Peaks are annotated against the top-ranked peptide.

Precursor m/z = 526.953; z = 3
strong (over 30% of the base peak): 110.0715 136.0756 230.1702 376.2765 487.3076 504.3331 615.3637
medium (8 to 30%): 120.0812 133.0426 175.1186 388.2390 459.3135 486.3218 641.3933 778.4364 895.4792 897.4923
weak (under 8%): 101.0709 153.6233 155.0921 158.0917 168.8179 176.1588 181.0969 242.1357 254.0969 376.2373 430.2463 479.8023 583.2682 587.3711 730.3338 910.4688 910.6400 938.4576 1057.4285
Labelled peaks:
ion	m/z
y1	376.2765
y2	504.3331
y3	641.3933
b2	388.2390
b3	487.3076
b4	615.3637
b5	778.4364
b6	938.4576
y2-H2O	486.3218
a3	459.3135
a4	587.3711
a6	910.4688
immonium Q	101.0709
immonium H	110.0715
immonium C(cam)	133.0426
immonium Y	136.0756
cleaved tag	230.1702
Best match: [+229.1629]-SAVQYC[+57.0215]HQK[+229.1629]
Probability: 0.99
Modifications: a TMT 6/10/11-plex tag on the N-terminus, carbamidomethylation on C6 and a TMT 6/10/11-plex tag on K9
Molecular formula: C63[13C]8H113N17[15N]2O19S
Bonds covered: 7 of 8
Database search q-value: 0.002
Observed mass: 1577.837 Da
Order not fixed by the main ion series: S1-A2

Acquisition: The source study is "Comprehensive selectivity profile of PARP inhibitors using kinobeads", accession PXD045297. Sample organism: Homo sapiens. Recorded for this sample: material: lysate mix of HEK293, K-562, HepG2 cells and placenta; method: kinobeads pull-down, TMT labelled. Proteins were digested with trypsin.